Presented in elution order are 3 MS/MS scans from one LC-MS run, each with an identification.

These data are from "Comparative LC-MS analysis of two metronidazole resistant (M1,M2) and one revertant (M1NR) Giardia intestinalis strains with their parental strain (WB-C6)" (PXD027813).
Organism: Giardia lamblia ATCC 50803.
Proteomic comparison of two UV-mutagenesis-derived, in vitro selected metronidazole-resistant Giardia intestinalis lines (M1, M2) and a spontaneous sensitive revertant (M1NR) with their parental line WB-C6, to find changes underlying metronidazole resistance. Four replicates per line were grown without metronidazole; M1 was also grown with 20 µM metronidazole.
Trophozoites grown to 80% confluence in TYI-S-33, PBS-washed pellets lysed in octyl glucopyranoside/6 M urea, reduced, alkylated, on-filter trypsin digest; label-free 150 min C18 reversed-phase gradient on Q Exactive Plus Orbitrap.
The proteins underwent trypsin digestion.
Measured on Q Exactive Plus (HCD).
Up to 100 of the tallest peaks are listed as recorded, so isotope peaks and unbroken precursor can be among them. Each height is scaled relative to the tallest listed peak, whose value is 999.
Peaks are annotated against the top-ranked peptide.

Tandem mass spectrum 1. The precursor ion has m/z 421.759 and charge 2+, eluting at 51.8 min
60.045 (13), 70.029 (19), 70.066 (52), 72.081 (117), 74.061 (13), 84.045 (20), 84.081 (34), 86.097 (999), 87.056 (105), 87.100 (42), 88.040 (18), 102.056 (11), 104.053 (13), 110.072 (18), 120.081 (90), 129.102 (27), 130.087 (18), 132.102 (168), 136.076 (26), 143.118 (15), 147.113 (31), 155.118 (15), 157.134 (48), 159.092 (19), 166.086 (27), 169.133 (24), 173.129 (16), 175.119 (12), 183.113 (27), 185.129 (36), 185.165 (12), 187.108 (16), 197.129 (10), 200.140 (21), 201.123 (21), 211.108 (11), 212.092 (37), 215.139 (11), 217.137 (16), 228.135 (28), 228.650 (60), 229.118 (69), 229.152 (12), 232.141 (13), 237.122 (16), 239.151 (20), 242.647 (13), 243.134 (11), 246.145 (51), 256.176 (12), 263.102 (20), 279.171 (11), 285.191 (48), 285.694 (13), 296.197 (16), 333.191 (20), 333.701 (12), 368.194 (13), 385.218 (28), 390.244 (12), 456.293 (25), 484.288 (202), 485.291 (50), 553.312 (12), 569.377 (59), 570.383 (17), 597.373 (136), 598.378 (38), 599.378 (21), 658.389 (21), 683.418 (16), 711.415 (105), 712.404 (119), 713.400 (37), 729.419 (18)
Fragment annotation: 72.081 (imm V), 84.045 (imm E-18), 86.097 (imm L/I), 87.056 (imm N), 87.100 (imm L/I+i), 102.056 (imm E), 132.102 (y1), 228.135 (y2-18), 229.118 (y2-17), 239.151 (b2-17), 242.647 (b4^2), 246.145 (y2), 256.176 (b2), 368.194 (b3-17), 385.218 (b3), 456.293 (a4), 484.288 (b4), 485.291 (b4+i), 569.377 (a5), 570.383 (a5+i), 597.373 (b5), 598.378 (b5+i), 599.378 (b5+2i), 683.418 (a6), 711.415 (b6)
Rank 1: VREVLNL (firm)
Theoretical neutral mass: 841.5022 Da
Bond coverage: 5 of 6
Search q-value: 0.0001
Source protein: Kinase, NEK (GL50803_0015409, A8BH19)

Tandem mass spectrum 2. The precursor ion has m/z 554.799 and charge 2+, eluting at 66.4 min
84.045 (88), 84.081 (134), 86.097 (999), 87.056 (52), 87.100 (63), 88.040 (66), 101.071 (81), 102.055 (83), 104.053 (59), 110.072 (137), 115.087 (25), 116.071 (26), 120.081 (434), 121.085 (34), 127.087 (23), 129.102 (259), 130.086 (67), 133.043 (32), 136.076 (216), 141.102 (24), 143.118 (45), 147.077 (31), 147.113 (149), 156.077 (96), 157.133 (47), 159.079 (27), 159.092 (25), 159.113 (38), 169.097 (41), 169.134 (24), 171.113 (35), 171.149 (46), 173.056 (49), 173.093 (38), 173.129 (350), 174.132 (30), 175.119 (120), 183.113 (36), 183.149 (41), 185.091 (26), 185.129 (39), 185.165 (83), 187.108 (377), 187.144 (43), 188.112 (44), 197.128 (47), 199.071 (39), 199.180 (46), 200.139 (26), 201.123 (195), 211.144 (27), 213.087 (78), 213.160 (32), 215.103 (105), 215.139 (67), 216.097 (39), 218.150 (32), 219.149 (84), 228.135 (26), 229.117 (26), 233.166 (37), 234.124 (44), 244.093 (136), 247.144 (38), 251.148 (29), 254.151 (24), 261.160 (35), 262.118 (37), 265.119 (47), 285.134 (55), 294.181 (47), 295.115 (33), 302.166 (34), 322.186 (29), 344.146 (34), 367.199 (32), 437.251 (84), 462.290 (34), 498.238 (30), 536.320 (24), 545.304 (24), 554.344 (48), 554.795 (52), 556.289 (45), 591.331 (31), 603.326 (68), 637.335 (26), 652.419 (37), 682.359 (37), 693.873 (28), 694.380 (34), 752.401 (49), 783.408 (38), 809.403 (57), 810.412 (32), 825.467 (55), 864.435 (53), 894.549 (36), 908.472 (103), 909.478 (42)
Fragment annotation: 84.081 (imm K-17), 86.097 (imm L/I), 87.100 (imm L/I+i), 88.040 (imm D), 129.102 (y1-18), 130.086 (y1-17), 136.076 (imm Y), 147.113 (y1), 173.129 (a2), 174.132 (a2+i), 183.113 (b2-18), 201.123 (b2), 367.199 (y3), 554.795 (precursor^2), 694.380 (y6), 809.403 (y7), 810.412 (y7+i), 908.472 (y8), 909.478 (y8+i)
Rank 1: TVVDLVDGYK (firm)
Theoretical neutral mass: 1107.5812 Da
Bond coverage: 5 of 9
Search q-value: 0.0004
Source protein: Uncharacterized protein (GL50803_0017408, D3KGL3)

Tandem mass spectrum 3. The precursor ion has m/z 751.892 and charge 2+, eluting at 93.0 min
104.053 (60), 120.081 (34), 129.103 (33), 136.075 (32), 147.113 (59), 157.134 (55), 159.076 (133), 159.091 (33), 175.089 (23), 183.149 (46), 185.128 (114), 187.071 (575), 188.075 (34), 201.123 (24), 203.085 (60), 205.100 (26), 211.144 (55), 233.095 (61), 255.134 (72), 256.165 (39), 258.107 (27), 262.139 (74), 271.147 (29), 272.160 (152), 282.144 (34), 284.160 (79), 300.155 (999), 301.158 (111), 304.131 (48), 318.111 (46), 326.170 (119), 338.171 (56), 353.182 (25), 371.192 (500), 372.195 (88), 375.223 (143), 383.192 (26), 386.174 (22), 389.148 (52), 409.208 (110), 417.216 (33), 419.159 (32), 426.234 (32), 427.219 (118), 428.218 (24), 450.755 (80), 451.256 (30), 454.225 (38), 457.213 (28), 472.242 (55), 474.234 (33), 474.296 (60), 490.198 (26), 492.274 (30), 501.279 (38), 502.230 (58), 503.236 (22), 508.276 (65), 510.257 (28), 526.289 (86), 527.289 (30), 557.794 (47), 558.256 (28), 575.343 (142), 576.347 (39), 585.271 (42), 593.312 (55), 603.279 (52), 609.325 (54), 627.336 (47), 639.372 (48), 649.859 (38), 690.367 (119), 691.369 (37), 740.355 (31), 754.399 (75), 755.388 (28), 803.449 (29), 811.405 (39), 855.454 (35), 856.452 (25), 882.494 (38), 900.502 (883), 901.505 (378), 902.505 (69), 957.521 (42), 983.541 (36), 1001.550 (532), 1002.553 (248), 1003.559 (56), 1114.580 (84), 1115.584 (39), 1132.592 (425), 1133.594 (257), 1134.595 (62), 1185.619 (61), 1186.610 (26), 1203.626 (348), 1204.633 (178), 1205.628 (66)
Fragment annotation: 104.053 (imm M), 129.103 (y1-18), 147.113 (y1), 157.134 (int AL-28), 159.076 (a2), 175.089 (int AM-28), 183.149 (int PI-28), 185.128 (int AL), 187.071 (b2), 188.075 (b2+i), 201.123 (int TV), 203.085 (int AM), 205.100 (int MT-28), 211.144 (int PI), 233.095 (int MT), 256.165 (int ALA), 262.139 (y2), 272.160 (a3), 282.144 (b3-18), 300.155 (b3), 301.158 (b3+i), 304.131 (int AMT), 326.170 (int PID), 353.182 (b4-18), 371.192 (b4), 372.195 (b4+i), 375.223 (y3), 417.216 (int LAMT), 427.219 (int TPID), 428.218 (int TPID+i), 450.755 (y8^2), 451.256 (y8^2+i), 474.234 (a5), 474.296 (y4), 492.274 (y9-18^2), 501.279 (y9^2), 502.230 (b5), 503.236 (b5+i), 526.289 (int PIDTV), 527.289 (int PIDTV+i), 557.794 (y10-18^2), 575.343 (y5), 576.347 (y5+i), 585.271 (b6-18), 593.312 (y11-18^2), 603.279 (b6), 639.372 (int PIDTVL), 649.859 (y12-18^2), 690.367 (y6), 691.369 (y6+i), 803.449 (y7), 882.494 (y8-18), 900.502 (y8), 901.505 (y8+i), 902.505 (y8+2i), 983.541 (y9-18), 1001.550 (y9), 1002.553 (y9+i), 1003.559 (y9+2i), 1114.580 (y10-18), 1115.584 (y10-18+i), 1132.592 (y10), 1133.594 (y10+i), 1134.595 (y10+2i), 1185.619 (y11-18), 1203.626 (y11), 1204.633 (y11+i), 1205.628 (y11+2i)
Rank 1: DALAMTPIDTVLDK (firm)
Theoretical neutral mass: 1501.7698 Da
Bond coverage: 12 of 13
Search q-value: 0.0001
Source protein: pyruvate dehydrogenase (NADP(+)) (GL50803_00114609, E2RTZ1)